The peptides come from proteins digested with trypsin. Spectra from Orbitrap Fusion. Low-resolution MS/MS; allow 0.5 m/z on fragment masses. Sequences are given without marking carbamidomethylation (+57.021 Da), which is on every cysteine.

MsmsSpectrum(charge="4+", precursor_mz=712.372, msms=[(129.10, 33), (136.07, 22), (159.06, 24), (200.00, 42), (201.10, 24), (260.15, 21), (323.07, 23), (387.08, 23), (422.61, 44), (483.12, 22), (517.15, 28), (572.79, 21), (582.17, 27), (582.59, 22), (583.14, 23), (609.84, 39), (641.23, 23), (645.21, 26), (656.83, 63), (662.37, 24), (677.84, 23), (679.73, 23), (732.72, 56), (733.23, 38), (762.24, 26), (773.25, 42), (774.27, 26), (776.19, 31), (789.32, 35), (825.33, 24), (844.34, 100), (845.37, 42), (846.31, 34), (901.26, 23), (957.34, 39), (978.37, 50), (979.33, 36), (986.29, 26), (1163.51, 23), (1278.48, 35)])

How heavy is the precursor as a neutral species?
Mass (neutral) 2845.459 Da, computed as (m/z − 1.00728) × 4.

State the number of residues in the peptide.
Length: 25 residues.

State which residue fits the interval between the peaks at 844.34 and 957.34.
With a residue mass of 113.08, leucine or isoleucine (L/I) matches the gap of 113.00.

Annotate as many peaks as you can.
260.15  y(2)
978.37  y(8)
1163.51  y(10)
582.17  y(10)++
1278.48  y(11)
732.72  y(12)++
789.32  y(13)++
517.15  b(5)
645.21  b(6)
323.07  b(6)++
773.25  b(7)
387.08  b(7)++
844.34  b(8)
422.61  b(8)++
957.34  b(9)
129.10  y(1)-H2O
483.12  y(12)-H2O+++ or y(12)-NH3+++
159.06  imm(W)
774.27  b(7) iso1
845.37  b(8) iso1
979.33  y(8) iso1

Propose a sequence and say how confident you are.
KGTTEQQAIAQLLWDGKFENEAQLK
Est. probability: 0.99

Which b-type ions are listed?
b5, b6, b7, b8 and b9.

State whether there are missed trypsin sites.
Uncut after K1 and K17; total 2.

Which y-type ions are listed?
y2, y8, y10, y11, y12 and y13.